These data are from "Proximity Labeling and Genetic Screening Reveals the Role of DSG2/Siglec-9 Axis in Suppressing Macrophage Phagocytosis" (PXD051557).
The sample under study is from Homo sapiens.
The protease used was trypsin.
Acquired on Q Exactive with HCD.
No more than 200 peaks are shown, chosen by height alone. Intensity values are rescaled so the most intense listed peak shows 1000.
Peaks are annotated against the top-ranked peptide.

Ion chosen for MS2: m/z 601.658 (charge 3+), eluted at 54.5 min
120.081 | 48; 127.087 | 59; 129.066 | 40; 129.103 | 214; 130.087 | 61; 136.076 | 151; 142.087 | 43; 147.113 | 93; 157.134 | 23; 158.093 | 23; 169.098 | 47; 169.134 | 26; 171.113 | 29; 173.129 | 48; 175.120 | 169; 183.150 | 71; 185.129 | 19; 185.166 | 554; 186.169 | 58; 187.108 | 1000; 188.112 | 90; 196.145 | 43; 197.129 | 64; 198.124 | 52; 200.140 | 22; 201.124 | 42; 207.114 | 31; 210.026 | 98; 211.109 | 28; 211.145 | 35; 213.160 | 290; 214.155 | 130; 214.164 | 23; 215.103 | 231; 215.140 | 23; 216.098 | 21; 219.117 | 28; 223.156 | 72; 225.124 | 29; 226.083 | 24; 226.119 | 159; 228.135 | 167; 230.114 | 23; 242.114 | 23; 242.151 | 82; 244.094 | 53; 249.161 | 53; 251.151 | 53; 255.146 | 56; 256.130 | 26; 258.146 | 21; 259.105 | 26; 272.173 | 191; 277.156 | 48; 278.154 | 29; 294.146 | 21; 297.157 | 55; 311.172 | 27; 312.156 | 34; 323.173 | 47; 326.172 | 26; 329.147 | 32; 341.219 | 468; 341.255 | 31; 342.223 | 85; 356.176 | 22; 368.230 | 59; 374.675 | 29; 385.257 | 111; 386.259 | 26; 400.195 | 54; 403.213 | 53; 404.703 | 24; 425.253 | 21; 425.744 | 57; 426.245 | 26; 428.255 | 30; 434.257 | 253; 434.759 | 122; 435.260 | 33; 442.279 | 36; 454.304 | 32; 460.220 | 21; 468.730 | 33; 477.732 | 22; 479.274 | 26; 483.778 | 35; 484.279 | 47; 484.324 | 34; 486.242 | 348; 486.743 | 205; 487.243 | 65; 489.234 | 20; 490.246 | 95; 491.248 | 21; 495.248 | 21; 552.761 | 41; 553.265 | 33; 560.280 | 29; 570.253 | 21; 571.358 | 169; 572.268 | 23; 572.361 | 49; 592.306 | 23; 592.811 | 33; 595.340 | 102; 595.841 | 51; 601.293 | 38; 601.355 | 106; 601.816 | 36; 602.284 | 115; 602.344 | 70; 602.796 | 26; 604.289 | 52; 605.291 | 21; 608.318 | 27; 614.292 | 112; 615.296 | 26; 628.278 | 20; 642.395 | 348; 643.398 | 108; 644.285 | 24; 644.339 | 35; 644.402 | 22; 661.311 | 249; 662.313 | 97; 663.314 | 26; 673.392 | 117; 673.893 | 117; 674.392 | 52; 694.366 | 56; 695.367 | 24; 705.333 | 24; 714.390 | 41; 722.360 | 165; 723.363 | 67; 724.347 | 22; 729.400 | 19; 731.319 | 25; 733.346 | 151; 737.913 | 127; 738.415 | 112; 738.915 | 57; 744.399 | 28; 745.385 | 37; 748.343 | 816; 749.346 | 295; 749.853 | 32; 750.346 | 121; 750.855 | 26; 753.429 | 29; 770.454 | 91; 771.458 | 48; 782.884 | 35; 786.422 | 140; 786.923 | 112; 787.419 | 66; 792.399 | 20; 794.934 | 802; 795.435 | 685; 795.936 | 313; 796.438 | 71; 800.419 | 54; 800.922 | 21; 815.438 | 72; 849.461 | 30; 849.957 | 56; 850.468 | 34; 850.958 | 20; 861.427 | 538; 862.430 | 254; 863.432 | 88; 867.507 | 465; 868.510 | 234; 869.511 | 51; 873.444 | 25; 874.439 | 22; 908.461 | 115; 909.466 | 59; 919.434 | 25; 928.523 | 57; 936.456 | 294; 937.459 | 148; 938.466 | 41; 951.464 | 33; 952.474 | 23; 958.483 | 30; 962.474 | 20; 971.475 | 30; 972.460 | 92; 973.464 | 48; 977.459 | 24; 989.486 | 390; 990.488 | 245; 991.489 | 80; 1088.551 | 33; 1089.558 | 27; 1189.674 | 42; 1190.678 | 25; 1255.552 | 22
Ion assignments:
ion	m/z
y1-NH3	158.093
y1	175.120
a2	187.108
a2 isotope	188.112
b2	215.103
int. ASV	258.146
int. PQA	297.157
int. PPQ	323.173
b3	329.147
b6 2+	356.176
y3-NH3	368.230
y3	385.257
y3 isotope	386.259
int. NER	400.195
b7 2+	404.703
y8-H2O 2+	425.253
y8-NH3 2+	425.744
y8-NH3 2+ isotope	426.245
y8 2+	434.257
y8 2+ isotope	434.759
y8 2+ 2nd isotope	435.260
b8-NH3 2+	460.220
b8 2+	468.730
int. RPPQ	479.274
y4	484.324
y5	571.358
y5 isotope	572.361
y11 2+	595.340
y11 2+ isotope	595.841
b5	614.292
b5 isotope	615.296
y6	642.395
y6 isotope	643.398
y6 2nd isotope	644.402
y12 2+	673.392
y12 2+ isotope	673.893
y12 2+ 2nd isotope	674.392
y13-NH3 2+	729.400
y13 2+	737.913
y13 2+ isotope	738.415
y13 2+ 2nd isotope	738.915
y7-NH3	753.429
y7	770.454
y7 isotope	771.458
y14-NH3 2+	786.422
y14-NH3 2+ isotope	786.923
y14-NH3 2+ 2nd isotope	787.419
y14 2+	794.934
y14 2+ isotope	795.435
y14 2+ 2nd isotope	795.936
y14 2+ 3rd isotope	796.438
y8	867.507
y8 isotope	868.510
y8 2nd isotope	869.511
a8	908.461
a8 isotope	909.466
b8-NH3	919.434
b8	936.456
b8 isotope	937.459
b8 2nd isotope	938.466
y11	1189.674
y11 isotope	1190.678
Match: DVNERPPQPQASVPLR, 95%
Modifications: none
Elemental formula: C77H127N25O25
Theoretical neutral mass: 1801.9435 Da
Backbone bonds with an ion: 13 of 15
Species: Homo sapiens
Neutral mass: 1801.952 Da
Residues whose order the peaks leave open: D1-V2, P14-L15